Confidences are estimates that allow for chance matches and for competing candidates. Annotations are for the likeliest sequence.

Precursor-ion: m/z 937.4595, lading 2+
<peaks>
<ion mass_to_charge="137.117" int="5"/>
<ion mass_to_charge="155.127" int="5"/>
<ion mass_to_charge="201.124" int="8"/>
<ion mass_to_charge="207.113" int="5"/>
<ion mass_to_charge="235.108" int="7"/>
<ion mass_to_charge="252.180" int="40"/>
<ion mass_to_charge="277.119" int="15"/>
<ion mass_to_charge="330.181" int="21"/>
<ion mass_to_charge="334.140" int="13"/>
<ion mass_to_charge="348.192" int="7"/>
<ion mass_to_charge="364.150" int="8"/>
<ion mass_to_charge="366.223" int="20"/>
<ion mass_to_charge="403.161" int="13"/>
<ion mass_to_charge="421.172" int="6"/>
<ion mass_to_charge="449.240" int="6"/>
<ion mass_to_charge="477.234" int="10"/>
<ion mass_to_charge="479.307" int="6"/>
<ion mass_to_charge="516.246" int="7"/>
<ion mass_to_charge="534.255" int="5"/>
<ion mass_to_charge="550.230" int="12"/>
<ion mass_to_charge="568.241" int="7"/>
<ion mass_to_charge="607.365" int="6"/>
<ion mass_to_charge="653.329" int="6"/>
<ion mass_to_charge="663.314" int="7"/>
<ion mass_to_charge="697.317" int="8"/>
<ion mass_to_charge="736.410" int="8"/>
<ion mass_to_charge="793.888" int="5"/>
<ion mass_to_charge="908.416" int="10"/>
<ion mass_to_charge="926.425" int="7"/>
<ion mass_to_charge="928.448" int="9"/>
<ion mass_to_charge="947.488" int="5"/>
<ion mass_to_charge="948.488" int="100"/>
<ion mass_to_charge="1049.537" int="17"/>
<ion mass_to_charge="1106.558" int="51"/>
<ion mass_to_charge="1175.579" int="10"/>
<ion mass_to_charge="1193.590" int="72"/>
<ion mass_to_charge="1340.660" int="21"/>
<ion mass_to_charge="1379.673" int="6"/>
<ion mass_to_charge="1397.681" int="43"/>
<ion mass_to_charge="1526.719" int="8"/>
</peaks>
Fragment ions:
ion	m/z
y_1 +K[Label:13C(6)15N(2)]	155.127
y_2 +P	252.180
y_3 +N	366.223
y_4 +L	479.307
y_5 +Q	607.365
y_6 +E	736.410
y_8 +PD	948.488
y_9 +T	1049.537
y_10 +G	1106.558
y_11 +S	1193.590
y_12 +F	1340.660
y_13 +G	1397.681
y_14 +E	1526.719
b_2 +LS	201.124
b_3 +F	348.192
b_4 +E	477.234
b_5 +G	534.255
b_9	926.425
y_1-18	137.117
y_11-18	1175.579
y_13-18	1379.673
b_3-18	330.181
b_5-18	516.246
b_6-18	663.314
b_9-18	908.416
a_4	449.240
precursor-18^2	928.448
internal-SF-28	207.113
internal-SF	235.108
internal-FE	277.119
internal-FEG	334.140
internal-SFE	364.150
internal-SFEG	421.172
internal-PDEQLN	697.317
Possible peptides:
1. LSFEGFSGTPDEQLNPK[Label:13C(6)15N(2)] (0.99)
Mods: a heavy SILAC label on K17 | Intensity explained: 92% | Cleavages seen: 14 of 16 | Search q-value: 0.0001 | Source protein: Tyrosine--tRNA ligase (TyrRS, Q9VV60) | Residues: 465-481 | Species: Drosophila melanogaster | Order taken from the database: L1-S2, P10-D11

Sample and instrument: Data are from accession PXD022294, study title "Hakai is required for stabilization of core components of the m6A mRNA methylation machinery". The sample analysed here came from Drosophila melanogaster. Recorded for this sample: strain: S2R+; material: cells; silac mix: Hakai knockdown (heavy) vs lacZ control knockdown (light), forward. Digestion enzyme: trypsin. The fragmentation method was HCD, and the measurements were made on Q Exactive Plus.